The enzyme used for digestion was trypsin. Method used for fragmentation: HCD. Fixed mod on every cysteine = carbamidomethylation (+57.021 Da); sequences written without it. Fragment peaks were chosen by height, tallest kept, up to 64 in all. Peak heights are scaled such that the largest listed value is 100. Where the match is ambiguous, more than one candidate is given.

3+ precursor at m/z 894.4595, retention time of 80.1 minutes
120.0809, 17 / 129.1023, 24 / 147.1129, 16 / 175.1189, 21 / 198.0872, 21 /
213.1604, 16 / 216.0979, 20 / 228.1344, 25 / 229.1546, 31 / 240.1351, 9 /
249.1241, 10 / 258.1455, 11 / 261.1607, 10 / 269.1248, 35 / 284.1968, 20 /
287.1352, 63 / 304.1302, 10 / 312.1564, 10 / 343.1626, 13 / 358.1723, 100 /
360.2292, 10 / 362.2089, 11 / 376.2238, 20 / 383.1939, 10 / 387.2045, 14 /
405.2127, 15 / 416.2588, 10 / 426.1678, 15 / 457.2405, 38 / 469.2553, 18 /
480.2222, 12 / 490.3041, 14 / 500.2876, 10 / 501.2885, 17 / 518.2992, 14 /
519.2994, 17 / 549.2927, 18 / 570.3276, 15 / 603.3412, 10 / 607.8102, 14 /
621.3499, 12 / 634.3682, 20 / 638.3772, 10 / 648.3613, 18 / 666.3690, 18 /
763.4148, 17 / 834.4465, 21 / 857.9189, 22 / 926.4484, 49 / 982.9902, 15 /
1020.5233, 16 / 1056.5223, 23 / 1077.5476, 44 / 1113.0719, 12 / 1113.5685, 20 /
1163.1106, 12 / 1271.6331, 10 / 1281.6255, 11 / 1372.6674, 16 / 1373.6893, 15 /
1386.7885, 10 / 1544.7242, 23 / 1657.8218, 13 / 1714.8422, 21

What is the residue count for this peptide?
Length: 26 residues.

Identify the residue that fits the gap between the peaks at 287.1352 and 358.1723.
Gap: 71.0371 | Match: alanine (A) | Residue mass: 71.0371

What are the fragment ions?
y1 175.1189 | y4 416.2588 | y6 634.3682 | y7 763.4148 | y8 834.4465 | y9 1020.5233 | y10 1077.5476 | y11(2+) 607.8102 | y12 1271.6331 | y13 1372.6674 | y15 1544.7242 | y16 1657.8218 | y17 1714.8422 | y17(2+) 857.9189 | y18(2+) 926.4484 | y19(2+) 982.9902 | y20(2+) 1056.5223 | y21(2+) 1113.0719 | b2 216.0979 | b3 287.1352 | b4 358.1723 | b5 457.2405 | b6 570.3276 | b2-18 198.0872 | b3-18 269.1248 | internal VI 213.1604 | internal GLG 228.1344 | internal IF 261.1607 | internal AVI 284.1968 | internal GLGD 343.1626 | internal VIF 360.2292 | imm. F 120.0809 | y21(2+) iso1 1113.5685

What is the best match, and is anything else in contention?
1) (carb)-ATAAVIFLHGLGDTGHGWAEAFAGIR - 0.99